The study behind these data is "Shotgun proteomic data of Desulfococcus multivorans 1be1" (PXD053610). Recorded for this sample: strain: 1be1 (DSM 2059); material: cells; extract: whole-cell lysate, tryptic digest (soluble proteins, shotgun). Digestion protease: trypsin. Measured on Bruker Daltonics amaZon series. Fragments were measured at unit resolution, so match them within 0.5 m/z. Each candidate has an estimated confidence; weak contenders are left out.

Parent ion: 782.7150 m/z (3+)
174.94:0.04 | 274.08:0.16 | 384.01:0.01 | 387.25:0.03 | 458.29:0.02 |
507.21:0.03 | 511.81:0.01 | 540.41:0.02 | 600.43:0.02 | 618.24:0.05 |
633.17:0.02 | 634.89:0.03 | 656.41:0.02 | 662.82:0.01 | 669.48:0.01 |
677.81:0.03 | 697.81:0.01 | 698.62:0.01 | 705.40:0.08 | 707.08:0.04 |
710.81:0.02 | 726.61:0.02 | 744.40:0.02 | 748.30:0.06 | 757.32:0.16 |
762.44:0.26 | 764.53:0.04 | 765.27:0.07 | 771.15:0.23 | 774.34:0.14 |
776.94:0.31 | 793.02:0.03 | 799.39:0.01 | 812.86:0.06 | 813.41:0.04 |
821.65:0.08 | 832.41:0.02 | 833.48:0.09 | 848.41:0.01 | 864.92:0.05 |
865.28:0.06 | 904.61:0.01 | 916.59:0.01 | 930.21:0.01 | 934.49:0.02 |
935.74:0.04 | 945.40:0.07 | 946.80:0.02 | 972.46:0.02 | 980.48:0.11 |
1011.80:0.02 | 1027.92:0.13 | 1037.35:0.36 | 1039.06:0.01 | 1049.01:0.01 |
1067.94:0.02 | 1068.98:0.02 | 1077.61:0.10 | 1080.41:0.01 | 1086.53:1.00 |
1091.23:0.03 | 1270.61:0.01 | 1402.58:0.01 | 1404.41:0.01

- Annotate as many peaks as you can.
  y1 = 174.94, y2 = 274.08, y3 = 387.25, y5 = 618.24, b12++ = 634.89, y6 = 705.40, b14++ = 707.08, y7-H2O = 744.40, b15-H2O++ = 748.30, b15++ = 757.32, y7 = 762.44, y16-H2O++ = 765.27, y16++ = 774.34, prec-H2O+++ = 776.94, b16++ = 793.02, b17++ = 821.65, y8 = 833.48, b18++ = 864.92, b19++ = 945.40, b20++ = 980.48, b21-H2O++ = 1027.92, b21++ = 1037.35, b22-H2O++ = 1077.61, b22++ = 1086.53

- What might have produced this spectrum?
  TLNVDKQPDAGEGSTAGSC(+57.02)AIVR (firm)

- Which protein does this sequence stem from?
  FAD dependent oxidoreductase (dsmv_1465, S7U0M9), residues 30 to 52.